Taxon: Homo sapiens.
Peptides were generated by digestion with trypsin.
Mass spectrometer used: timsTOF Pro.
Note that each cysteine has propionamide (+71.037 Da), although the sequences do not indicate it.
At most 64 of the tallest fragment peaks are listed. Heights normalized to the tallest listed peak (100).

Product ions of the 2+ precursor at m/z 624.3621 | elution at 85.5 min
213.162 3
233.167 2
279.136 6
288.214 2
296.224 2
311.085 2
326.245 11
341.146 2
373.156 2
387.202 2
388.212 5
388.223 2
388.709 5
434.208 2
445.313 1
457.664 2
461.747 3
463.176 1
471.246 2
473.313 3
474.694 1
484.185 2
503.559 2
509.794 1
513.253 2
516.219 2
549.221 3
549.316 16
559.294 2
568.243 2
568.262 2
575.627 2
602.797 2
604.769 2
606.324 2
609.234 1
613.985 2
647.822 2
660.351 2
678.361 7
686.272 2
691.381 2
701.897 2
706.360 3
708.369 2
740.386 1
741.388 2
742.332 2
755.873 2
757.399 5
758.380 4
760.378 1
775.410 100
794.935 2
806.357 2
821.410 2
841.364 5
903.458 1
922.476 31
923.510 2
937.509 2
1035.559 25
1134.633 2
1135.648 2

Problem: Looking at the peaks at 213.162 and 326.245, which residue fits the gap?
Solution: Gap: 113.083 | Match: leucine or isoleucine (L/I) | Residue mass: 113.084

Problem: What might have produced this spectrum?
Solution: IVLFPEGGFLR (confidence 99%)

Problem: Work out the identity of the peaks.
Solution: 213.162 is b2, 326.245 is b3, 341.146 is internal-PEGG, 388.212 is y7^2, 461.747 is y8^2, 473.313 is b4, 549.316 is y5, 660.351 is y6-H2O, 678.361 is y6, 757.399 is y7-H2O, 758.380 is y7-NH3, 775.410 is y7, 922.476 is y8, 1035.559 is y9, 1134.633 is y10

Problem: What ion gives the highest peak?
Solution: The peak at m/z 775.410 comes from y7, that is, the last 7 residues (PEGGFLR), charge 1+.